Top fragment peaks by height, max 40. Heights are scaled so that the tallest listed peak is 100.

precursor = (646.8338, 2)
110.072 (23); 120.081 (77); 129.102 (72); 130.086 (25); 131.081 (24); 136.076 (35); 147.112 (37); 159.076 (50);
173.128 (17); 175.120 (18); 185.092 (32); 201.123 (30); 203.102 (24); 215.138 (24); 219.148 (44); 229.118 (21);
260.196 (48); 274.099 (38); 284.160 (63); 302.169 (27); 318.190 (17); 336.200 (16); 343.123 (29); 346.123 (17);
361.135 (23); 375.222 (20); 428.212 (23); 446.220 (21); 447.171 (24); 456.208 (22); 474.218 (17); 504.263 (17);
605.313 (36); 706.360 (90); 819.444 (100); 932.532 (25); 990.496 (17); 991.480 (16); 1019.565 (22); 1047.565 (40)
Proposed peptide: TGDSLITTEDLK (secure, 99%)
Modifications: none | Theoretical neutral mass: 1291.6507 Da | Mass error: +1.8 ppm | Intensity explained: 69% | Cleavages seen: 10 of 11 | Taxon: Mytilus edulis | Stretches of unproven order: T1-G2
Ion assignments: y1-H2O = 129.10, y1-NH3 = 130.09, a2 = 131.08, y1 = 147.11, b2 = 159.08, int. SL-CO = 173.13, int. TT-H2O = 185.09, int. SL = 201.12, int. TT = 203.10, int. IT = 215.14, int. DL = 229.12, y2 = 260.20, b3 = 274.10, b4-H2O = 343.12, int. TED = 346.12, b4 = 361.14, y3 = 375.22, a5 = 446.22, int. TTED = 447.17, b5-H2O = 456.21, b5 = 474.22, y4 = 504.26, y5 = 605.31, y6 = 706.36, y7 = 819.44, y8 = 932.53, y9 = 1019.57

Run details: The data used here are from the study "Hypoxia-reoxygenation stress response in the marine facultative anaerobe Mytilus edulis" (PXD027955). Species sampled: Mytilus edulis. The proteins were cleaved with trypsin. The instrument was Q Exactive.